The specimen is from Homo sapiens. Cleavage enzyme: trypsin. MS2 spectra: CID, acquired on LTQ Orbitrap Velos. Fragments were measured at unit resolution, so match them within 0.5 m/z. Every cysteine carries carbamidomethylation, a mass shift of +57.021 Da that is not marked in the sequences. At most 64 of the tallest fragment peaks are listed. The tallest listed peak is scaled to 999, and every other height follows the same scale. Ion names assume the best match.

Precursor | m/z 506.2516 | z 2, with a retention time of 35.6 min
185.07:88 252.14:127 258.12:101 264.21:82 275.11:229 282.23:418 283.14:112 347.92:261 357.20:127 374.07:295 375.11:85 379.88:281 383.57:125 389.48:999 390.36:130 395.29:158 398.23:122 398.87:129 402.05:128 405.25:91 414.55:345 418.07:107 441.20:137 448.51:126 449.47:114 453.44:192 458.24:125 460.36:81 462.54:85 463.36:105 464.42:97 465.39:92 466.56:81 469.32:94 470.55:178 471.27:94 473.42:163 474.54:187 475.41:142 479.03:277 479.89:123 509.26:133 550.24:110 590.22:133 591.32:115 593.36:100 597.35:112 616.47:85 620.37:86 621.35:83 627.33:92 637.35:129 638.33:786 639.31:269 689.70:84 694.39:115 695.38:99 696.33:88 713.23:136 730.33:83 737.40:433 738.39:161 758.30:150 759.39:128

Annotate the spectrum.
y1 (185.07), y2 (282.23), y3 (395.29), y4 (509.26), y5 (638.33), y6 (737.40), b2 (275.11), b3 (374.07), b6 (730.33), y5-H2O (620.37), b2-NH3 (258.12), b3-NH3 (357.20), b6-NH3 (713.23), b3 isotope (375.11), y5 isotope (639.31), y6 isotope (738.39)

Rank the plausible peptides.
#1 CNVENLPR[Label:13C(6)15N(4)] | almost certain

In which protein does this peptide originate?
Golgi apparatus protein 1 (GLG1, Q92896), residues 385 to 392.